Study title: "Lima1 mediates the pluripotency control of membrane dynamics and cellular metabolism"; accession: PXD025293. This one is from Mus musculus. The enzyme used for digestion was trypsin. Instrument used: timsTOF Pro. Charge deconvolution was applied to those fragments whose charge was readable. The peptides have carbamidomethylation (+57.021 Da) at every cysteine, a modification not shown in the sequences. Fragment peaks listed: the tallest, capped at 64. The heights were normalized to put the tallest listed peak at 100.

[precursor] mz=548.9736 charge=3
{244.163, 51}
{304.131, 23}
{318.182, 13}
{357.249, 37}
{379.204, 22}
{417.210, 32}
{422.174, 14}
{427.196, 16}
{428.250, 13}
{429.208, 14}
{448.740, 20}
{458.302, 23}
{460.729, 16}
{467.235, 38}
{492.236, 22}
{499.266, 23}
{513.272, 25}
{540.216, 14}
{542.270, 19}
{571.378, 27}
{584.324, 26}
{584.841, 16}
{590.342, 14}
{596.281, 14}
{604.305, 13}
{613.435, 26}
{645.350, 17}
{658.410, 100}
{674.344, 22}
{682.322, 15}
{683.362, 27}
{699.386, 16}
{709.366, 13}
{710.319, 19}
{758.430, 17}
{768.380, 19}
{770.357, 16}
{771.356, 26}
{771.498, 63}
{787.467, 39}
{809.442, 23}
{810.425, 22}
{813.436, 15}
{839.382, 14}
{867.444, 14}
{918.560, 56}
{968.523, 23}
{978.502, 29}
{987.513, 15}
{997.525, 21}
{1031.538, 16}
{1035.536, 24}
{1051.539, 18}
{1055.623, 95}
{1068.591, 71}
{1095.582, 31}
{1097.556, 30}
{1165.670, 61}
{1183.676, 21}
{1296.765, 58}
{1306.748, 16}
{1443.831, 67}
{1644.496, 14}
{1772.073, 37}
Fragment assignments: 244.163 = y2, 357.249 = y3, 429.208 = b7-NH3^2, 458.302 = y4, 571.378 = y5, 658.410 = y6, 710.319 = b6-NH3, 771.498 = y7, 918.560 = y8, 987.513 = b8, 1055.623 = y9, 1165.670 = y10-H2O, 1183.676 = y10, 1296.765 = y11, 1443.831 = y12
Match: SNFLQHFLSLTLPK [0.99]
Chemical formula: C78H121N19O20 | Calculated mass: 1643.9035 Da | Mass error: -2.8 ppm | Bond coverage: 11 of 13 | Protein match: Rotatin (Rttn, Q8R4Y8) | Residues: 2052-2065 | Protein's organism: Mus musculus | Neutral mass: 1643.899 Da | Order not fixed by the main ion series: S1-N2, P13-K14